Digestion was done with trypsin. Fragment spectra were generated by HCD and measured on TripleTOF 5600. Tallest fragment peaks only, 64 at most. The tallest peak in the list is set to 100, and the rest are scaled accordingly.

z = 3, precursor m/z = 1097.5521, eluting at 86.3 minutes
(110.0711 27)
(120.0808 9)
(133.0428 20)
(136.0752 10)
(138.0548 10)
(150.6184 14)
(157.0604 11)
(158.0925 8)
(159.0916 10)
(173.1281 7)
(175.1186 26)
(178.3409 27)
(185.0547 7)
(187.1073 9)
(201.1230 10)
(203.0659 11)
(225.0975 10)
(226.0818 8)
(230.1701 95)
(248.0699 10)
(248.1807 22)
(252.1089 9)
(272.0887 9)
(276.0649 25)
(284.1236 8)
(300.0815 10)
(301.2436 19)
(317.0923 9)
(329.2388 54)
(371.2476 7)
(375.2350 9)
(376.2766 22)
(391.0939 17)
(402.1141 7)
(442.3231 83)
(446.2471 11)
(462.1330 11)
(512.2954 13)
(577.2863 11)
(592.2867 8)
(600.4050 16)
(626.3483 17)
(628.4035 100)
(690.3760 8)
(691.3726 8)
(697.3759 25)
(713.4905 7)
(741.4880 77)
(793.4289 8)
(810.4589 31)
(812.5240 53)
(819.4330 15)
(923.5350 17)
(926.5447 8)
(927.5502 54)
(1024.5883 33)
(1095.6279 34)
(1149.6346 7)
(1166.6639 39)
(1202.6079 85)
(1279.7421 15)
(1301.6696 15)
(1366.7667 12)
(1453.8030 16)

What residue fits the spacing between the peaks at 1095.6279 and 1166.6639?
The two peaks differ by 71.0360; this matches alanine (A), residue mass 71.0371.

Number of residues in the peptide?
It has 28 residues.

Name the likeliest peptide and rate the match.
[TMT6plex]-VLWLADC[Carbamidomethyl]DVSDSSC[Carbamidomethyl]SSLAATLLANHSLR
Reliability: confident, 99%

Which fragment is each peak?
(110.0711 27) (Imm-H)
(120.0808 9) (unknown)
(133.0428 20) (Imm-C(cam))
(136.0752 10) (unknown)
(138.0548 10) (unknown)
(150.6184 14) (unknown)
(157.0604 11) (unknown)
(158.0925 8) (y1-NH3)
(159.0916 10) (Imm-W)
(173.1281 7) (internal SL-CO)
(175.1186 26) (y1)
(178.3409 27) (unknown)
(185.0547 7) (internal SD-H2O)
(187.1073 9) (internal VS)
(201.1230 10) (internal SL)
(203.0659 11) (internal SD)
(225.0975 10) (internal HS)
(226.0818 8) (unknown)
(230.1701 95) (tag ion)
(248.0699 10) (internal SC[Carbamidomethyl])
(248.1807 22) (unknown)
(252.1089 9) (internal NH)
(272.0887 9) (unknown)
(276.0649 25) (internal DC[Carbamidomethyl])
(284.1236 8) (unknown)
(300.0815 10) (unknown)
(301.2436 19) (a1)
(317.0923 9) (unknown)
(329.2388 54) (b1)
(371.2476 7) (unknown)
(375.2350 9) (y3)
(376.2766 22) (unknown)
(391.0939 17) (internal DC[Carbamidomethyl]D)
(402.1141 7) (unknown)
(442.3231 83) (b2)
(446.2471 11) (unknown)
(462.1330 11) (unknown)
(512.2954 13) (y4)
(577.2863 11) (unknown)
(592.2867 8) (unknown)
(600.4050 16) (a3)
(626.3483 17) (unknown)
(628.4035 100) (b3)
(690.3760 8) (unknown)
(691.3726 8) (unknown)
(697.3759 25) (y6)
(713.4905 7) (a4)
(741.4880 77) (b4)
(793.4289 8) (y7-NH3)
(810.4589 31) (y7)
(812.5240 53) (b5)
(819.4330 15) (unknown)
(923.5350 17) (y8)
(926.5447 8) (unknown)
(927.5502 54) (b6)
(1024.5883 33) (y9)
(1095.6279 34) (y10)
(1149.6346 7) (y11-NH3)
(1166.6639 39) (y11)
(1202.6079 85) (b8)
(1279.7421 15) (y12)
(1301.6696 15) (b9)
(1366.7667 12) (y13)
(1453.8030 16) (y14)

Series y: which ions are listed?
y1, y3, y4, y6, y7, y8, y9, y10, y11, y12, y13 and y14.